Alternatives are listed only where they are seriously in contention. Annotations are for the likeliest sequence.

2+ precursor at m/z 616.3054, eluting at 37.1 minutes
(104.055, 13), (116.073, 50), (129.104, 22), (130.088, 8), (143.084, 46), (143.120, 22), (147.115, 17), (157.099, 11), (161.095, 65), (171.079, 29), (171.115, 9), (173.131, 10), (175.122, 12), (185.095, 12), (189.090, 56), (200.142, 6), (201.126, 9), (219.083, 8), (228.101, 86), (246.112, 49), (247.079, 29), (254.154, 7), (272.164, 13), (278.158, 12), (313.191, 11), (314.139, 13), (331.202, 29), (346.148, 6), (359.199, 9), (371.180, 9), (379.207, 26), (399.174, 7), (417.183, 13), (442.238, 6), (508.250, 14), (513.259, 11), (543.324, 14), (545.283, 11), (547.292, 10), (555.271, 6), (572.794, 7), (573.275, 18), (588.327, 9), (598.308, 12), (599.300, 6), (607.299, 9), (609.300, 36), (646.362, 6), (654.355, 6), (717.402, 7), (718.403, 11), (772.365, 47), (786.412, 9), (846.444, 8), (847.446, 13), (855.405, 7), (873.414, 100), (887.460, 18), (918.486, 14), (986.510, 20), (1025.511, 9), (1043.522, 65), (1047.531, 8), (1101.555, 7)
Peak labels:
- 104.06: imm(M)
- 129.10: y1-H2O+
- 130.09: y1-NH3+
- 143.12: internal GL-CO
- 147.12: y1+
- 161.10: a2+
- 171.08: b2-H2O+
- 171.12: internal GL
- 189.09: b2+
- 228.10: b3-H2O+
- 246.11: b3+
- 254.15: internal TGL-H2O
- 272.16: internal TGL
- 278.16: y2+
- 331.20: a4+
- 359.20: b4+
- 379.21: y3+
- 442.24: b5-H2O+
- 508.25: y4+
- 513.26: y9-H2O++
- 572.79: y10++
- 607.30: parent-H2O++
- 609.30: y5+
- 772.37: y6+
- 855.41: y7-H2O+
- 873.41: y7+
- 986.51: y8+
- 1025.51: y9-H2O+
- 1043.52: y9+
Call: STGLTYTETMK
P(correct): 99%
Theoretical neutral mass: 1230.5802 Da; Precursor mass error: +13.0 ppm; Matched intensity: 64%; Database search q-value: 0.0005; Source protein: Amino acid ABC transporter permease (glnM, A0A1D2LU45); Residues: 121-131; Species: Brochothrix thermosphacta; Precursor neutral mass: 1230.596 Da; Residues the ladder does not order: none
Likely co-fragmented peptide: SPEAEAVAEATR/2 at m/z 615.81, with y1+ 175.12, b2+ 185.10, b3+ 314.14, y5+ 547.29, y6+ 646.36, y7+ 717.40, y8+ 846.44

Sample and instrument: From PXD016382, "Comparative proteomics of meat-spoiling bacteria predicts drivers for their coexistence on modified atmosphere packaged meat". Sample conditions: material: bacterial cells; medium: meat simulation medium; time: exponential growth phase. The digestion used trypsin. Spectra were acquired by HCD fragmentation; the instrument was Q Exactive HF-X.